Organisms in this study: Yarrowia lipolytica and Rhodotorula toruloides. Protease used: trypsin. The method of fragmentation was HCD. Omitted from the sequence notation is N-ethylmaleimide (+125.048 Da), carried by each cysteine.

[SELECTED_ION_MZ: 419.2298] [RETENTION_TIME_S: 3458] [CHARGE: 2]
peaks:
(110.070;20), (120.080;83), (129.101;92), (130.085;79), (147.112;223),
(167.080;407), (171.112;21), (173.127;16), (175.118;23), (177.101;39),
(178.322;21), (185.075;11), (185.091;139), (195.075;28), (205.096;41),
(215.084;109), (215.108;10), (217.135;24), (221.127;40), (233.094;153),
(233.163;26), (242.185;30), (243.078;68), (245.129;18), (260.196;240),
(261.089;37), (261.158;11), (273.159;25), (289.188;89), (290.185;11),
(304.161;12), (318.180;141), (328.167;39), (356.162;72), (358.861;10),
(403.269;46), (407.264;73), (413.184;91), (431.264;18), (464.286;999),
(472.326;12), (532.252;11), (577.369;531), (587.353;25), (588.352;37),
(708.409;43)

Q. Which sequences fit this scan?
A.
  EMIGFIK | 99%

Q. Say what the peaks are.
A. y4 (464.29) | y5 (577.37) | y2 (260.20) | y1 (147.11) | a2 (233.09) | int IGF (318.18) | y1-H2O (129.10) | b4-H2O (413.18) | y5++ (289.19) | imm. F (120.08) | y1-NH3 (130.09) | y3 (407.26) | b3-H2O (356.16) | b2-H2O (243.08) | y6 (708.41) | int GF (205.10) | int GF-CO (177.10) | b2 (261.09) | y2-H2O (242.19) | int FI-CO (233.16) | int MI-CO (217.14) | int IG (171.11) | int IGFI (431.26) | int MI (245.13) | int FI (261.16)

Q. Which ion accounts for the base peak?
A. The peak at m/z 464.286 is the ion y4, which here means the last 4 residues (GFIK), charge 1+.

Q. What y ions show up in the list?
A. y1, y2, y3, y4, y5 and y6.

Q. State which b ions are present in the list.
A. b2.

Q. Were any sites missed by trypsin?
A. Zero.